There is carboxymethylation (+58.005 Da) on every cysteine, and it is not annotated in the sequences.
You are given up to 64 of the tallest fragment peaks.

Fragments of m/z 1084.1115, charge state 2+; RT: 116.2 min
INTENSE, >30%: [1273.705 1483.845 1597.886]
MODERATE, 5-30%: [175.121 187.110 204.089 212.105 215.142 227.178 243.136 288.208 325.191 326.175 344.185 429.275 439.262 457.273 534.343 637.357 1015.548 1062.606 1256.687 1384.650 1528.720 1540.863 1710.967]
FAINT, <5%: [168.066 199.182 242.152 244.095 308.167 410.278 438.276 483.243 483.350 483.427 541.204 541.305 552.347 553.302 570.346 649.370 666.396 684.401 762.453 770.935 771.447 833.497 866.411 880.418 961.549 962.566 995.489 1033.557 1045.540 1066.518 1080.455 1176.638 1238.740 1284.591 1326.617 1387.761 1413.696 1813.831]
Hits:
- Q(+0.98)LTLLGGPIPNTGAALDFVLR (very high)
Modified residues: deamidation on Q1
Calculated mass: 2166.2049 Da
Mass error: +1.7 ppm
Explained intensity: 74%
Cleavages seen: 16 of 20
Observed mass: 2166.208 Da
Order not fixed by the main ion series: Q1-L2, P8-I9, G13-A14, F18-V19
Fragment ions: 175.121 -> y1, 199.182 -> internal LL-CO, 212.105 -> internal PN, 215.142 -> a2, 227.178 -> internal LL, 243.136 -> b2, 288.208 -> y2, 325.191 -> internal IPN, 326.175 -> b3-H2O, 344.185 -> b3, 429.275 -> a4, 439.262 -> b4-H2O, 457.273 -> b4, 534.343 -> y4, 552.347 -> b5-H2O, 570.346 -> b5, 637.357 -> y12++, 649.370 -> y5, 666.396 -> b7-H2O, 684.401 -> b7, 762.453 -> y6, 770.935 -> y15++, 833.497 -> y7, 961.549 -> y9, 1062.606 -> y10, 1176.638 -> y11, 1256.687 -> y12-NH3, 1273.705 -> y12, 1387.761 -> b15-H2O, 1483.845 -> y14, 1540.863 -> y15, 1597.886 -> y16, 1710.967 -> y17

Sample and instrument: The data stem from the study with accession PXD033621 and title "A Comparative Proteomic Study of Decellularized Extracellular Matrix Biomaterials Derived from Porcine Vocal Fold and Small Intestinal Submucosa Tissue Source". Material from Sus scrofa was analysed. Recorded for this sample: material: small intestinal submucosa; treatment: decellularized (commercial). The digesting enzyme was trypsin. Spectrometer: Orbitrap Fusion.